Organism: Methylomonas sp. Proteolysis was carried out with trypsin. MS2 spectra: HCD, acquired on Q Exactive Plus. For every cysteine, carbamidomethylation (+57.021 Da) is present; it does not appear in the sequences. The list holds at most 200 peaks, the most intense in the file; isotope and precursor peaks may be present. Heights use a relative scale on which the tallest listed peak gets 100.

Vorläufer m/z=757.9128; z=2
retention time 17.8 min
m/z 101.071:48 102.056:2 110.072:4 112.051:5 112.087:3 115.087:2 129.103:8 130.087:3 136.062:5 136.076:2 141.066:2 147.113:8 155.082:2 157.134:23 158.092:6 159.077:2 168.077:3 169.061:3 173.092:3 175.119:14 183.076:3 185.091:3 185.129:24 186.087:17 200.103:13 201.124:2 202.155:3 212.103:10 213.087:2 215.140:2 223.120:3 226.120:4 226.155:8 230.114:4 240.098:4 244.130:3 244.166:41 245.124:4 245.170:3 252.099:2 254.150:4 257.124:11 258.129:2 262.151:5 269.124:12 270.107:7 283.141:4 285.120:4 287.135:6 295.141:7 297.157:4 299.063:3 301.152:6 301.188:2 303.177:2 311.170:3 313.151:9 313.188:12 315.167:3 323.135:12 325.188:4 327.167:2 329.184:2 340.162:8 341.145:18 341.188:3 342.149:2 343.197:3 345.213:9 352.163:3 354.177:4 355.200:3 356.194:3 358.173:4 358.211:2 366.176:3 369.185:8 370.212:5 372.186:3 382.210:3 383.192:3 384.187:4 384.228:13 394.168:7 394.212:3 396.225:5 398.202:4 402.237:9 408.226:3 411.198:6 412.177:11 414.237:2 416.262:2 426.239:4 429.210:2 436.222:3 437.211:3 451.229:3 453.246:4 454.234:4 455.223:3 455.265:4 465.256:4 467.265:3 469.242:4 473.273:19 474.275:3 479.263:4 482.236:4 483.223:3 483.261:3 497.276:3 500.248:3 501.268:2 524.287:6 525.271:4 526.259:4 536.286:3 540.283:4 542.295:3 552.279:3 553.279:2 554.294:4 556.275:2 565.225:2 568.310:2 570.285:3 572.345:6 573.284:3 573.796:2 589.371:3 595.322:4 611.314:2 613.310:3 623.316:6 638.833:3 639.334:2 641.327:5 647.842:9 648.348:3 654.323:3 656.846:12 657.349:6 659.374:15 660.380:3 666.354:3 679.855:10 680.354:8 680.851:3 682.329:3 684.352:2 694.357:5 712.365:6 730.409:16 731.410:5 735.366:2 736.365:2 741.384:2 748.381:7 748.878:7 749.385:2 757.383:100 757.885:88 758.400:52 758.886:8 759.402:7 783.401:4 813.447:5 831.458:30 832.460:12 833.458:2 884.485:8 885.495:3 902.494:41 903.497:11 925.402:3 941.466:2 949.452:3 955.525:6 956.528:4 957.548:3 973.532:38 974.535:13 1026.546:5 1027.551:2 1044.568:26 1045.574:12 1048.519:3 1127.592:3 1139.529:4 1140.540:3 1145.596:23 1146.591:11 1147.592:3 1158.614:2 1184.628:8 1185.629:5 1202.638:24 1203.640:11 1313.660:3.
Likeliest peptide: LAQGTAAATASVAGTPK 99%
Modified residues: none
Elemental formula: C64H111N19O23
Monoisotopic mass: 1513.8100 Da
Precursor mass error: +0.7 ppm
Explained intensity: 48%
Cleavages seen: 15 of 16
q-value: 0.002
Source protein: Amino acid adenylation domain-containing protein (A1356_02510, A0AA91D9R0)
Protein positions: 1211-1227
Ions assigned:
y1 +K: 147.113
y2 +P: 244.166
y3 +T: 345.213
y4 +G: 402.237
y5 +A: 473.273
y6 +V: 572.345
y7 +S: 659.374
y8 +A: 730.409
y9 +T: 831.458
y10 +A: 902.494
y11 +A: 973.532
y12 +A: 1044.568
y14 +GT: 1202.638
b2 +LA: 185.129
b3 +Q: 313.188
b4 +G: 370.212
b6 +TA: 542.295
y1-H2O: 129.103
y1-NH3: 130.087
y2-H2O: 226.155
y4-H2O: 384.228
y5-H2O: 455.265
y9-H2O: 813.447
y10-H2O: 884.485
y11-H2O: 955.525
y14-H2O: 1184.628
y15-NH3: 1313.660
y15-H2O^2: 656.846
b5-H2O: 453.246
b5-NH3: 454.234
b6-H2O: 524.287
b6-NH3: 525.271
b7-H2O: 595.322
b8-H2O: 666.354
a2: 157.134
internal-GT-H2O: 141.066
internal-TA-H2O: 155.082
internal-QG-CO: 158.092
internal-GT: 159.077
internal-TA: 173.092
internal-QG: 186.087
internal-AQ: 200.103
internal-GTA-H2O: 212.103
internal-TAA-H2O: 226.120
internal-GTA: 230.114
internal-TAA: 244.130
internal-AQG: 257.124
internal-QGT-H2O: 269.124
internal-QGT: 287.135
internal-GTAA: 301.152
internal-TAAA: 315.167
internal-AGTP: 327.167
internal-ASVA: 329.184
internal-AQGT: 358.173
immonium Q: 101.071
y2 iso1: 245.170
internal-AQG iso1: 258.129
y5 iso1: 474.275
y15-H2O^2 iso1: 657.349
y7 iso1: 660.380
y8 iso1: 731.410
y9 iso1: 832.460
y9 iso2: 833.458
y10-H2O iso1: 885.495
y10 iso1: 903.497
y11-H2O iso1: 956.528
y11 iso1: 974.535
y12 iso1: 1045.574
y14-H2O iso1: 1185.629
y14 iso1: 1203.640